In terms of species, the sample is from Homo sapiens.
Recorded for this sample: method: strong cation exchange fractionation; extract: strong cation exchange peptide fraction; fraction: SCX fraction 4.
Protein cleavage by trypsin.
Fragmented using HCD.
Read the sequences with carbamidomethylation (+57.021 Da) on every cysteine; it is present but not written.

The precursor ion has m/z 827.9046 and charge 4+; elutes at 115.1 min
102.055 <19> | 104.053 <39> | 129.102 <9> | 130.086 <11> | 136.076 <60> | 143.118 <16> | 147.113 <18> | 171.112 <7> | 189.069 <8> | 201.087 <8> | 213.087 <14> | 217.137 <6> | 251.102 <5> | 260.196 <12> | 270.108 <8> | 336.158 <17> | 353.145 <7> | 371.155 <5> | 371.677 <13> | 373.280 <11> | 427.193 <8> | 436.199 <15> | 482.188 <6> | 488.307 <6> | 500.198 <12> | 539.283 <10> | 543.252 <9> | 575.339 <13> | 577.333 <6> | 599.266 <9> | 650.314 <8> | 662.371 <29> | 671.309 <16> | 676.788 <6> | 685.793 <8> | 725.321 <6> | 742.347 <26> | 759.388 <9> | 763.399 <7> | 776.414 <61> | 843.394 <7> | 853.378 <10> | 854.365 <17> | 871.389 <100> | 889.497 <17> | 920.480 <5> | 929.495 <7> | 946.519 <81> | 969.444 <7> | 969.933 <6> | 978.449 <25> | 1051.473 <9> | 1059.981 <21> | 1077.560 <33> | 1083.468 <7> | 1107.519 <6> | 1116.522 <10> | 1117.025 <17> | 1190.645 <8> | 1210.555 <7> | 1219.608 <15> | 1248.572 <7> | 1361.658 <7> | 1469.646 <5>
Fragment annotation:
147.113 → y1 +K
260.196 → y2 +L
373.280 → y3 +L
488.307 → y4 +D
575.339 → y5 +S
662.371 → y6 +S
776.414 → y7 +N
889.497 → y8 +L
946.519 → y9 +G
1077.560 → y10 +M
539.283 → y10++
1190.645 → y11 +L
763.399 → y14++ +TAY
920.480 → y17++ +ADK
1219.608 → y23++
543.252 → b4
671.309 → b5 +Q
336.158 → b5++
742.347 → b6 +A
371.677 → b6++
871.389 → b7 +E
436.199 → b7++
1083.468 → b9 +PD
685.793 → b12++ +GTE
1469.646 → b13 +V
978.449 → b18++
1059.981 → b19++ +Y
1116.522 → b20++ +L
1210.555 → b22++ +MG
129.102 → y1-H2O
130.086 → y1-NH3
759.388 → y7-NH3
929.495 → y9-NH3
725.321 → b6-NH3
853.378 → b7-H2O
854.365 → b7-NH3
427.193 → b7-H2O++
676.788 → b12-H2O++
969.444 → b18-H2O++
969.933 → b18-NH3++
1051.473 → b19-NH3++
1107.519 → b20-H2O++
843.394 → a7
143.118 → int. VA-CO
171.112 → int. VA
189.069 → int. MG
201.087 → int. AE
213.087 → int. PD
270.108 → int. PDG
371.155 → int. PDGT
500.198 → int. PDGTE
599.266 → int. PDGTEV
102.055 → E immonium
104.053 → M immonium
136.076 → Y immonium
1117.025 → b20++ isotope
ID: QREEQAEPDGTEVADKTAYLMGLNSSDLLK - 99%
Modified residues: none
Monoisotopic mass: 3307.5878 Da
Precursor mass error: +0.4 ppm
Intensity explained: 95%
Bond coverage: 20 of 29
Source protein: Myosin-3 (MYH3, P11055)
Protein positions: 369-398
Precursor neutral mass: 3307.589 Da